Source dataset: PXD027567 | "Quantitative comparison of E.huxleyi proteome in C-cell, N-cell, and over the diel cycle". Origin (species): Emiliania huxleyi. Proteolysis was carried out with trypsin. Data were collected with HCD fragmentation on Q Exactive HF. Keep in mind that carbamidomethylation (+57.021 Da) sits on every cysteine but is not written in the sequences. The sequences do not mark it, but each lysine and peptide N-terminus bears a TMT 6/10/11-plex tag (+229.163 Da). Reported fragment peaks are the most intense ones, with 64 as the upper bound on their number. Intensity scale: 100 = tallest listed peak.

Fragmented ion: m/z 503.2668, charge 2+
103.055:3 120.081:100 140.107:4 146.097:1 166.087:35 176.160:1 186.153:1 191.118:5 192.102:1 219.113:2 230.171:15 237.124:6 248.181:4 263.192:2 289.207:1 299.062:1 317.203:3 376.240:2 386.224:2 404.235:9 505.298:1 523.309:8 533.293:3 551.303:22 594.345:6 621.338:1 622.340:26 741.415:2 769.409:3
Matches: {"SSFAFAF": "firm, 99%"}
Modified residues: only the fixed ones
Chemical formula: C47[13C]4H69N8[15N]O12
Theoretical neutral mass: 1004.5170 Da
Precursor mass error: +2.0 ppm
Explained intensity: 90%
Cleavages seen: 6 of 6
Precursor neutral mass: 1004.519 Da
Termini: one end was not made by the enzyme
Residues the ladder does not order: none
Ion assignments: 120.081 is immonium F, 166.087 is y1, 219.113 is y2-H2O, 230.171 is cleaved tag, 237.124 is y2, 289.207 is a1, 317.203 is b1, 376.240 is a2, 386.224 is b2-H2O, 404.235 is b2, 523.309 is a3, 533.293 is b3-H2O, 551.303 is b3, 594.345 is a4, 622.340 is b4, 741.415 is a5, 769.409 is b5